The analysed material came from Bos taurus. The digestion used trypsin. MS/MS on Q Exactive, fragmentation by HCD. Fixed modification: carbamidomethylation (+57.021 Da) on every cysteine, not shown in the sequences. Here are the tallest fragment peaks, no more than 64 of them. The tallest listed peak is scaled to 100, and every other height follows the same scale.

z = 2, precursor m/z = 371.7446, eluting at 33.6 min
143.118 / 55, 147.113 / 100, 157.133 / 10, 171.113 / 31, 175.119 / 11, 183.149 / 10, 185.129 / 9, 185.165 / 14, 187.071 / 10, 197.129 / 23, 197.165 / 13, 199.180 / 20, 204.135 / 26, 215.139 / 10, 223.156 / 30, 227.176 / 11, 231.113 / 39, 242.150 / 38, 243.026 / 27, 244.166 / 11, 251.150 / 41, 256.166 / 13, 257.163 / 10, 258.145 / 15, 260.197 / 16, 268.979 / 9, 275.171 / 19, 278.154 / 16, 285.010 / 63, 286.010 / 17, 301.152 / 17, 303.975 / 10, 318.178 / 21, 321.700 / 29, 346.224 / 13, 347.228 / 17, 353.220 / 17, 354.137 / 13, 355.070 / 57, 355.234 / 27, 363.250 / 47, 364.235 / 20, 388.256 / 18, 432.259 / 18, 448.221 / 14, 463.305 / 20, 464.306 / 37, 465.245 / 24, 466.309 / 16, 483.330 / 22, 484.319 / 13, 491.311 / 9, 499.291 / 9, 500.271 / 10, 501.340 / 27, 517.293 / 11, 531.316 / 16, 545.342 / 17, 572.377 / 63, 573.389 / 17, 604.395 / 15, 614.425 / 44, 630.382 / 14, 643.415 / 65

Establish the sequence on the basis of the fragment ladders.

The 2+ precursor ion, m/z 371.7446, has neutral mass 741.475 Da.

y ions: C-terminus first, starting mass water plus a proton (19.018):
y1 147.113: +128.095 = K
y2 275.171: +128.058 = Q
y3 388.256: +113.085 = L/I
y4 501.340: +113.084 = L/I
y5 572.377: +71.037 = A
y6 643.415: +71.038 = A
Step from the last y ion to MH+: 99.07 = V

Beginning at a proton (1.007), read the b ions from the N-terminus:
b2 171.113: +170.106 = possibly A + V, or G + L/I (order not shown)
b3 242.150: +71.037 = A
b4 355.234: +113.084 = L/I
Difference between MH+ less water and the last b ion: 369.24 = a stretch of undetermined residues

Assigned peptide VAALLQK, theoretical mass 741.475 Da. The mass differences alone cannot distinguish L from I.

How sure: 99%
Peak assignments: y1 = 147.11 | y6 = 643.42 | y5 = 572.38 | a2 = 143.12 | b3 = 242.15 | b2 = 171.11 | b4 = 355.23 | y4 = 501.34 | y4-H2O = 483.33 | y2 = 275.17 | y3 = 388.26 | y2-NH3 = 258.15 | internal-AAL = 256.17 | y2-H2O = 257.16